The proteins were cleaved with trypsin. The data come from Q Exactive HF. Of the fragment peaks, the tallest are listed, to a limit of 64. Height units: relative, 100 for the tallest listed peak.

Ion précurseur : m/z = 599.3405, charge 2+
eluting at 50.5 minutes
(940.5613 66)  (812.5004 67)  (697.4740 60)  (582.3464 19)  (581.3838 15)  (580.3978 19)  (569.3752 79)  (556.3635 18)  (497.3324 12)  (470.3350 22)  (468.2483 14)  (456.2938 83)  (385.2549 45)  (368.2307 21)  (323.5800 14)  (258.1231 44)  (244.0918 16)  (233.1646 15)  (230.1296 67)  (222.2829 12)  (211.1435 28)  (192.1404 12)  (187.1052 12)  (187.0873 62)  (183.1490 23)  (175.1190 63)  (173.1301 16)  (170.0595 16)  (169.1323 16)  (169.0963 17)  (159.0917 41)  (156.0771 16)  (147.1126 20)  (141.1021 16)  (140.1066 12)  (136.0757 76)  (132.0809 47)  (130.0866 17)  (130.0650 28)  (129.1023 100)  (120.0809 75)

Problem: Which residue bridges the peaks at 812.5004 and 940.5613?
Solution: Gap 128.0609: glutamine (Q), residue mass 128.0586.

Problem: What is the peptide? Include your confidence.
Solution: AWQDKLAPIR
Confidence in the match: 99%
Other possibilities: nothing close

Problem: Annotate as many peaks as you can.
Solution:
y1 +R: 175.12
y3 +PI: 385.25
y4 +A: 456.29
y5 +L: 569.38
y6 +K: 697.47
y7 +D: 812.50
y8 +Q: 940.56
b2 +AW: 258.12
y3-NH3: 368.23
a2: 230.13
AP-CO internal: 141.10
AP internal: 169.10
PI-CO internal: 183.15
PI internal: 211.14
QD internal: 244.09
immonium W: 159.09

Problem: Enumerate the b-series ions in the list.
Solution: b2.